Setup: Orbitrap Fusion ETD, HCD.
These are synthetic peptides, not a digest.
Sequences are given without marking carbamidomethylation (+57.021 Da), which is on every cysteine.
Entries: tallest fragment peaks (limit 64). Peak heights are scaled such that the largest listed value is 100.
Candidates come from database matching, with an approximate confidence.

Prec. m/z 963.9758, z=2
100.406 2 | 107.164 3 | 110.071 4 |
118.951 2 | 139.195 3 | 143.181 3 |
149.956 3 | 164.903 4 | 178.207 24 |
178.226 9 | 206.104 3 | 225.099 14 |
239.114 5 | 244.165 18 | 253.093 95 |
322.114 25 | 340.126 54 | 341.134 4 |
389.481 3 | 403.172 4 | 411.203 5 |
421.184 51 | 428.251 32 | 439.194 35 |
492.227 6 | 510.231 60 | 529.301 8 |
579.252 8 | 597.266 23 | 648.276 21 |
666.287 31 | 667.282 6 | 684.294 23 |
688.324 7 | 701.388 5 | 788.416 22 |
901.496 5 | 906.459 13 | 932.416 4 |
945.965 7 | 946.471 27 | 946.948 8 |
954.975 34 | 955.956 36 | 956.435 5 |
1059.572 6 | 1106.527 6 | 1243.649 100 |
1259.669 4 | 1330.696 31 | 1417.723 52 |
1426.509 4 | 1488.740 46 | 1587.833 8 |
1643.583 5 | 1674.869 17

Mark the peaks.
244.165 y2 +PK
428.251 y4 +PS
529.301 y5 +T
701.388 y7 +TA
788.416 y8 +S
901.496 y9 +I
1059.572 y11 +SA
1243.649 y13 +PS
1330.696 y14 +S
1417.723 y15 +S
1488.740 y16 +A
1587.833 y17 +V
1674.869 y18 +S
906.459 y19++ +H
253.093 b2 +DH
340.126 b3 +S
439.194 b4 +V
510.231 b5 +A
597.266 b6 +S
684.294 b7 +S
322.114 b3-H2O
421.184 b4-H2O
492.227 b5-H2O
579.252 b6-H2O
666.287 b7-H2O
225.099 a2
411.203 a4
954.975 p-H2O++
110.071 imm H
341.134 b3 isotope
667.282 b7-H2O isotope

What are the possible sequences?
DHSVASSPSSAISTATPSPK, 99%

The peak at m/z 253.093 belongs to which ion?
m/z 253.093 corresponds to b2, i.e. the first 2 residues (DH), charge 1+.

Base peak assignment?
m/z 1243.649 is y13: the last 13 residues (PSSAISTATPSPK), charge 1+.

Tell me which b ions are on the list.
b2, b3, b4, b5, b6 and b7.